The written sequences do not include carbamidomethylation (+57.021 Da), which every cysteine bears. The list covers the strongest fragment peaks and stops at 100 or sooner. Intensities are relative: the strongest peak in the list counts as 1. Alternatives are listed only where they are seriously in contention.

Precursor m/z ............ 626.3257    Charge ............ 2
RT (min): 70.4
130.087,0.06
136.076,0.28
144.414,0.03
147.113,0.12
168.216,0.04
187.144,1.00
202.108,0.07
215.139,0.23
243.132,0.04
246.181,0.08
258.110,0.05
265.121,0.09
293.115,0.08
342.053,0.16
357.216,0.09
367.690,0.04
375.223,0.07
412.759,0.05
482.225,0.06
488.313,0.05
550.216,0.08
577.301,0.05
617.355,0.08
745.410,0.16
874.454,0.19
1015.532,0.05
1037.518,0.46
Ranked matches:
#1 TLYEQEIEVK - near certain, 99%
Chemical formula: C56H90N12O20
Intensity explained: 85%
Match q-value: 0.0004
From protein: Procollagen galactosyltransferase 2 (COLGALT2, Q8IYK4)
Location: 362-371
Organism: Homo sapiens
Measured neutral mass: 1250.637 Da
Matched peaks: 130.087 = y1-NH3 | 136.076 = immonium Y | 147.113 = y1 | 187.144 = a2 | 215.139 = b2 | 243.132 = EI internal | 246.181 = y2 | 258.110 = EQ internal | 265.121 = YE-CO internal | 293.115 = YE internal | 357.216 = y3-H2O | 375.223 = y3 | 488.313 = y4 | 550.216 = YEQE internal | 617.355 = y5 | 745.410 = y6 | 874.454 = y7 | 1037.518 = y8

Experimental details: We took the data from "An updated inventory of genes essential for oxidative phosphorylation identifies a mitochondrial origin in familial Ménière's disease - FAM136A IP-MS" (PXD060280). The sample derives from Homo sapiens. The sample was digested using trypsin. The spectra come from Orbitrap Exploris 480, and fragmentation was by HCD.